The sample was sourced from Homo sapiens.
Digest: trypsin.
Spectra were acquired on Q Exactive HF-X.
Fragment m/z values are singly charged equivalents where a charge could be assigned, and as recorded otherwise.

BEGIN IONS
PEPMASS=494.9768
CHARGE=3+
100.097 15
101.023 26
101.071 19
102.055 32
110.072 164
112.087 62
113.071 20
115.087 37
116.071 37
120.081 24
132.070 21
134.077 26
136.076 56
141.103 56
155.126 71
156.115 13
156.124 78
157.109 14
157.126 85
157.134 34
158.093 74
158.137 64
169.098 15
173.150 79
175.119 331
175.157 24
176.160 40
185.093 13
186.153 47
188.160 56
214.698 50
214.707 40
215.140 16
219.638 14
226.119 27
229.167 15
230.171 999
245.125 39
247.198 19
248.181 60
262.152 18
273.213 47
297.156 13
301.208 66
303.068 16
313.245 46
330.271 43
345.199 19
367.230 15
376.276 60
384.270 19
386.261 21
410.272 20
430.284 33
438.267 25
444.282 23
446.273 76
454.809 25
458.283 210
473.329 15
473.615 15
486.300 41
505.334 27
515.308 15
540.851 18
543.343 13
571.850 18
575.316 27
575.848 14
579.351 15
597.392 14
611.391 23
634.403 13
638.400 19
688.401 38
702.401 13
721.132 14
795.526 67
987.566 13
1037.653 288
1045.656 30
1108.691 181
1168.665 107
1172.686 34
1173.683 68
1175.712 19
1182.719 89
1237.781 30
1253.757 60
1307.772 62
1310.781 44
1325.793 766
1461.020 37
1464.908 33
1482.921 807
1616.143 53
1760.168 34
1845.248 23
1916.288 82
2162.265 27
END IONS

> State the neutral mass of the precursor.
Result 1481.909 Da; calc: (m/z − 1.00728) × 3.

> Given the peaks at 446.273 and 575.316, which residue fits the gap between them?
The difference is 129.043, which corresponds to glutamate (E), residue mass 129.043.

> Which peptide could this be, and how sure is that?
[TMT6plex]-AHK[TMT6plex]LEAISR
Est. probability: 99%

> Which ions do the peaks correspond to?
175.119	y1
262.152	y2
446.273	y4
575.316	y5
688.401	y6
1045.656	y7
1182.719	y8
301.208	b1
438.267	b2
219.638	b2^2
795.526	b3
454.809	b4^2
1037.653	b5
1108.691	b6
611.391	b7^2
157.109	y1-18
158.093	y1-17
245.125	y2-17
273.213	a1
410.272	a2
1482.921	p
102.055	Imm-E
110.072	Imm-H
112.087	Imm-R-17
230.171	intact tag

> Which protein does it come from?
Cyclin-Y (CCNY, Q8ND76), residues 299 to 307.

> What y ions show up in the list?
y1, y2, y4, y5, y6, y7 and y8.

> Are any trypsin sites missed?
Missed cleavage count: 1; located after K3.